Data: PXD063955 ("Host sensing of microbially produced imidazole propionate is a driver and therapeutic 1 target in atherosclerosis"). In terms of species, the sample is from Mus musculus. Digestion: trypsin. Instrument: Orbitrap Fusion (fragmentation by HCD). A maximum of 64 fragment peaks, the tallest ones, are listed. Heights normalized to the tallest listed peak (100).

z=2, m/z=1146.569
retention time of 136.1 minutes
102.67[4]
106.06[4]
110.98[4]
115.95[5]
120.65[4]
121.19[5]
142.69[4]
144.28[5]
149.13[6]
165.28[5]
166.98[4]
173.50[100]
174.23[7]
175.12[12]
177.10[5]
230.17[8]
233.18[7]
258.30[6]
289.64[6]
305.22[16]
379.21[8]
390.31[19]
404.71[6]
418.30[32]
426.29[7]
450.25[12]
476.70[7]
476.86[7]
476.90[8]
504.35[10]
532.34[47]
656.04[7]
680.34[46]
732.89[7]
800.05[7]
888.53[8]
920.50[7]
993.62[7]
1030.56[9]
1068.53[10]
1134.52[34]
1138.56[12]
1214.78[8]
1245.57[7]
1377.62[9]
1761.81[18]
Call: (tmtpro)-LNPTWNQPNQDTEAGFR
Match confidence: almost certain
Modified residues: a TMTpro tag on the N-terminus
Formula: C94[13C]7H151N27[15N]2O32
Calculated mass: 2291.1255 Da
Explained intensity: 42%
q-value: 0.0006
Source protein: MYG1 exonuclease (Myg1, Q9JK81)
Protein positions: 201-217
Precursor neutral mass: 2291.123 Da
Stretches of unproven order: P3-N6, P8-D11, T12-E13, G15-F16
Peaks accounted for: y1 = 175.12, tag ion = 305.22, y3 = 379.21, a1 = 390.31, b1 = 418.30, y4 = 450.25, a2 = 504.35, b2 = 532.34, y6 = 680.34, b6 = 1030.56, y10 = 1134.52